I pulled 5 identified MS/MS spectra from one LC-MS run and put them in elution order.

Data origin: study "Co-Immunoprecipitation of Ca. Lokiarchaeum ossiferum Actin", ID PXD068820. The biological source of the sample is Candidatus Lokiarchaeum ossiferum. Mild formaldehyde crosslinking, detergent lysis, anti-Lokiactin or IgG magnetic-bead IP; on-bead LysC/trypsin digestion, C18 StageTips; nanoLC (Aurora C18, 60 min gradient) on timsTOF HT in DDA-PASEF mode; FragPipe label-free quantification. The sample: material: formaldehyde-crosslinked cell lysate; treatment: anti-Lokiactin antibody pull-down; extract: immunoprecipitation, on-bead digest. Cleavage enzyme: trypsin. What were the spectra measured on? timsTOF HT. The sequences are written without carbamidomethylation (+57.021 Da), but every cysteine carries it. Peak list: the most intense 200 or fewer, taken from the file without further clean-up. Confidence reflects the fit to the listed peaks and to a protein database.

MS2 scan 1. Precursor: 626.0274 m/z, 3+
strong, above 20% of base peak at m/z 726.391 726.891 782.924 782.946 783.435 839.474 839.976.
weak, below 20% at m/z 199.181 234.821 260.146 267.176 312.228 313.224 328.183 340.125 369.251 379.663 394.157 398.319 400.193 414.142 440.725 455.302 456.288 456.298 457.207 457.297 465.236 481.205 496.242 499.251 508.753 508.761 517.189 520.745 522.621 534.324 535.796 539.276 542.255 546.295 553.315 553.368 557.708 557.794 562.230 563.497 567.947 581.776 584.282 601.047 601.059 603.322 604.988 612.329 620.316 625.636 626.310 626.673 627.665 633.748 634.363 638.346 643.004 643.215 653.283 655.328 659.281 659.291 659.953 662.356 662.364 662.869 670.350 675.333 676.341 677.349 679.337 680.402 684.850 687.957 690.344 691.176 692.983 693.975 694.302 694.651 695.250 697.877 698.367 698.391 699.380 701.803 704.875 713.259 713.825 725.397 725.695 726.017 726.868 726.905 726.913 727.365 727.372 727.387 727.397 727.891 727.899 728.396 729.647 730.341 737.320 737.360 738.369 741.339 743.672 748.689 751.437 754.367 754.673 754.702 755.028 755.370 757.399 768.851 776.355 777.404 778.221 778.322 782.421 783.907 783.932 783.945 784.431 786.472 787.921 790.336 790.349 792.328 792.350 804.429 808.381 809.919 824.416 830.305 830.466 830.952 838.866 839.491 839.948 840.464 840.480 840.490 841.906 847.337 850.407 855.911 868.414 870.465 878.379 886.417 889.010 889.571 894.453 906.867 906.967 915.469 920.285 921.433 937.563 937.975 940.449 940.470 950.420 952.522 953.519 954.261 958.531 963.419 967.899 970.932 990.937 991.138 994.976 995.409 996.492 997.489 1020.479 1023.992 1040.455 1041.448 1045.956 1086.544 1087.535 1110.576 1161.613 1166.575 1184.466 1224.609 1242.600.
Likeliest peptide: VVIIGATNRPNAVDPALR
Estimated confidence: 0.90
Neutral mass: 1875.060 Da
Peak labels:
726.39: y14^2+
726.89: y14^2+ M+1
839.47: y16^2+
839.98: y16^2+ M+1
782.92: y15^2+
697.88: y13^2+
456.29: y4
662.36: y12^2+
840.48: y16^2+ M+2
952.52: y9
830.95: y16-17^2+
312.23: b3
751.44: b8-17
830.47: y16-18^2+
953.52: y9 M+1
553.37: b6
553.32: y5-18
889.01: y17^2+
546.30: y10-17^2+
603.32: y11-17^2+

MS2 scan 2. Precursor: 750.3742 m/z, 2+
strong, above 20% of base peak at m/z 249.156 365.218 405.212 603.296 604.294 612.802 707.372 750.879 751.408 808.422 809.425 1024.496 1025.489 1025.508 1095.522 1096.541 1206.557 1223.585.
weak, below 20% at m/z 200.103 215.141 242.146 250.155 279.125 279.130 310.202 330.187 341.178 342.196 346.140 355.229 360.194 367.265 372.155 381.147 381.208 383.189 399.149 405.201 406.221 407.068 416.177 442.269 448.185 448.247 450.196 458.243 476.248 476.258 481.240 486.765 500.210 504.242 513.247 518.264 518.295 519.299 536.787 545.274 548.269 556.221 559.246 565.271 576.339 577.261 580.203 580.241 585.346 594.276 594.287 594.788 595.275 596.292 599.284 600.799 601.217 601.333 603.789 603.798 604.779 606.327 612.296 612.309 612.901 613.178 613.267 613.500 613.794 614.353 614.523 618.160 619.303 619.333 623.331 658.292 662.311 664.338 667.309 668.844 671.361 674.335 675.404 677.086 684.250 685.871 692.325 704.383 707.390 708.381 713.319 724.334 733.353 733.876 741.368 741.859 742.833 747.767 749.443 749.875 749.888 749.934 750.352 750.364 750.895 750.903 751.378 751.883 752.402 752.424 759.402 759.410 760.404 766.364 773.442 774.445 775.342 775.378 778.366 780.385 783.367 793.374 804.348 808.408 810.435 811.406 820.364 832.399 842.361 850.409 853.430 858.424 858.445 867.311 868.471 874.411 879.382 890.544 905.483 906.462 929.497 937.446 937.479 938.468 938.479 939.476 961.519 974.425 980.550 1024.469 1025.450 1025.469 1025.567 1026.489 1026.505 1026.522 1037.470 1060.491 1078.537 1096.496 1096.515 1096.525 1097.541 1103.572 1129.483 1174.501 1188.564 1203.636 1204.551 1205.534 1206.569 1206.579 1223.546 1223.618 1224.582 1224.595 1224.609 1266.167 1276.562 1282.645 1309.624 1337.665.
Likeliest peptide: YLQASETLNDFAK
Estimated confidence: 0.99
Neutral mass: 1498.734 Da
Peak labels:
1024.50: y9
603.30: y11-18^2+
1095.52: y10
405.21: b3
707.37: y6
1223.59: y11
249.16: a2
808.42: y7
365.22: y3
1206.56: y11-17
603.79: y11-17^2+
1224.60: y11 M+1
612.30: y11^2+
476.25: b4
594.29: y5
741.86: p-17^2+
200.10: int(QA)
603.80: y11-18^2+ M+1
504.24: y9-17^2+
937.45: y8
668.84: y12^2+
1224.58: y11 M+1
741.37: p-18^2+
548.27: y10^2+
448.19: int(NDFA)
1096.53: y10 M+1
545.27: b5-18
708.38: y6 M+1
906.46: b8
416.18: int(QASE)
458.24: b4-18
793.37: b7
692.33: b6
577.26: y5-17

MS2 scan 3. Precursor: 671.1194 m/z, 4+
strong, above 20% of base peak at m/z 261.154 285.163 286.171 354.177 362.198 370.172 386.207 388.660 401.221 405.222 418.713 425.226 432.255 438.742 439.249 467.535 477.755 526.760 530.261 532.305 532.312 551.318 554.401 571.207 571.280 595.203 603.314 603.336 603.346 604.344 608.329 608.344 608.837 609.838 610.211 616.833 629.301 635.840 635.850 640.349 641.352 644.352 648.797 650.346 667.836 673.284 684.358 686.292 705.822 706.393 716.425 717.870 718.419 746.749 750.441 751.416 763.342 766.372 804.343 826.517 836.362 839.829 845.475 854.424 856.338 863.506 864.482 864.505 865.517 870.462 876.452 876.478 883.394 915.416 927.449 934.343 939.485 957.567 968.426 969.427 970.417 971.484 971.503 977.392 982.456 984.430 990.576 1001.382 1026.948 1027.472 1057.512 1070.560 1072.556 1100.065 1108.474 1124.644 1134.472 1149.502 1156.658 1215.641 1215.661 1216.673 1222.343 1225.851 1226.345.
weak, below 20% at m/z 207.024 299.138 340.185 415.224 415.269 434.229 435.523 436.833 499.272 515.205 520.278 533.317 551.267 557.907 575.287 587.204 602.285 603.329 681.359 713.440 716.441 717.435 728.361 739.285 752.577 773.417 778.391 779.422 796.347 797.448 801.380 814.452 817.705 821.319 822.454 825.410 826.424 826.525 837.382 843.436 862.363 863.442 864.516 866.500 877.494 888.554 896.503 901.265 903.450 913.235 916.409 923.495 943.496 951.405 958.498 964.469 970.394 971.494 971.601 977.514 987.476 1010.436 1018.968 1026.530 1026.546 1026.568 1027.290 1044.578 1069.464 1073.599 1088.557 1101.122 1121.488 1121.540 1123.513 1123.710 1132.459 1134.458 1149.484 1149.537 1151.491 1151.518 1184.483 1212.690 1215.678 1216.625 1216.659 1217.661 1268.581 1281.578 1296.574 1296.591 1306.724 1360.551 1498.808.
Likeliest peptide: KNQIAEWTVISPVPELPVEEFKK
Estimated confidence: 0.90
Neutral mass: 2680.448 Da
Peak labels:
1070.56: b9
438.74: y7^2+
635.84: b11^2+
876.48: y7
706.39: y12^2+
608.33: y10^2+
1215.66: y10
551.32: y4
684.36: b6
971.50: b8
354.18: b3-17
797.45: y14-18^2+
1498.81: y13
1217.66: y10 M+2
943.50: b17-17^2+
1216.66: y10 M+1
773.42: b14-18^2+
779.42: y6
Probably co-isolated: TALNLGDDDAYFLAVASQK, 3+, precursor 671.34. Ions: y5 532.31, y6 603.35, y7 716.43, b11 1149.50, b12 1296.57

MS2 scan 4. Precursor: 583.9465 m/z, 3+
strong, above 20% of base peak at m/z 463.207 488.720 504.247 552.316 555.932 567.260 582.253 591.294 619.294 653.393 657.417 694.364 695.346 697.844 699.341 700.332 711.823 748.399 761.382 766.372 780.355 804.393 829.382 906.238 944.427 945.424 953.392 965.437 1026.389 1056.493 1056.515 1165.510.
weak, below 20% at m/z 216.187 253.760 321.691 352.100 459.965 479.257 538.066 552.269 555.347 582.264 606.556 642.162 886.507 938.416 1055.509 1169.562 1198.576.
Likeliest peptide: DLTDHIINEFFEEK
Estimated confidence: 0.90
Neutral mass: 1748.818 Da
Peak labels:
582.25: b5
695.35: b6
699.34: y5
463.21: y7-17^2+
1198.58: b10
552.27: y4
1055.51: y8

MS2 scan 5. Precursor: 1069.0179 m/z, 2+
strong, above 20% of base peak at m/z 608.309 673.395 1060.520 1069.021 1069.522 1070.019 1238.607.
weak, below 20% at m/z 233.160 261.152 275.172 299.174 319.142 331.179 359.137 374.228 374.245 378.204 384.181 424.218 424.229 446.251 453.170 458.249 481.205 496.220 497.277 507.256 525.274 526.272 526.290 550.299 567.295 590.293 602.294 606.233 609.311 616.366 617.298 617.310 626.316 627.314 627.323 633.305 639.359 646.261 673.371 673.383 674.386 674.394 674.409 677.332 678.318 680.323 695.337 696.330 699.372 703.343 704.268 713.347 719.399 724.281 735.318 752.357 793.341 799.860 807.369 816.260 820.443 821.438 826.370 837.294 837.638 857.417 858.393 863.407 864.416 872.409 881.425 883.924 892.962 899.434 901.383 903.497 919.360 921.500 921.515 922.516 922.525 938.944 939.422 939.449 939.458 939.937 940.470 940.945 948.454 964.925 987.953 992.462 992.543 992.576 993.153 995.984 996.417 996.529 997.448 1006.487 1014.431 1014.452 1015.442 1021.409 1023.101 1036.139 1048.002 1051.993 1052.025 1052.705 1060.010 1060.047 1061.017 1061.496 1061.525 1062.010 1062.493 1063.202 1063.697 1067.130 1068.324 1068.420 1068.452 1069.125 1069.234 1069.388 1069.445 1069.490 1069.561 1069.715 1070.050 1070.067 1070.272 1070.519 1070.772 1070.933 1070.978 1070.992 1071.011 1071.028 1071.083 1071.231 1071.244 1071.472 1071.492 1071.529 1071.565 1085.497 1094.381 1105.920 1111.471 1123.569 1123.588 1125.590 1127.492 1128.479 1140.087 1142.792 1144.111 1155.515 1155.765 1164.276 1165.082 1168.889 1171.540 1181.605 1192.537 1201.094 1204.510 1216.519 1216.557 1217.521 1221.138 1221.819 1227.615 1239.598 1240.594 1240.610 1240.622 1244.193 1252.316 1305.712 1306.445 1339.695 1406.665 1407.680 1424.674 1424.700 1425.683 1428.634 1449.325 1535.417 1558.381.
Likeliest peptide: FLYTTSWDMATFGEIVQK
Estimated confidence: 0.99
Neutral mass: 2136.021 Da
Peak labels:
1069.02: p^2+
608.31: b5-18
1238.61: y11
1060.52: p-17^2+
992.54: y9
921.50: y8
695.34: b6-18
938.94: y16^2+
1014.45: b8
1061.02: p-17^2+ M+1
507.26: b4-18
1424.70: y12
673.38: y6
525.27: b4
1123.59: y10
713.35: b6
424.23: b3
1407.68: y12-17
626.32: b5
899.43: b7
1060.01: p-18^2+
233.16: a2
275.17: y2
1127.49: b9-18
881.43: b7-18
497.28: a4
939.45: y16^2+ M+1
627.32: b5 M+1
857.42: y15^2+
674.39: y6 M+1
1061.53: p-17^2+ M+2
378.20: int(LYT)
616.37: y5
820.44: y7
1217.52: b10 M+1
374.25: y3
526.27: b4 M+1
609.31: b5-18 M+1
1216.52: b10
1406.67: y12-18
903.50: y8-18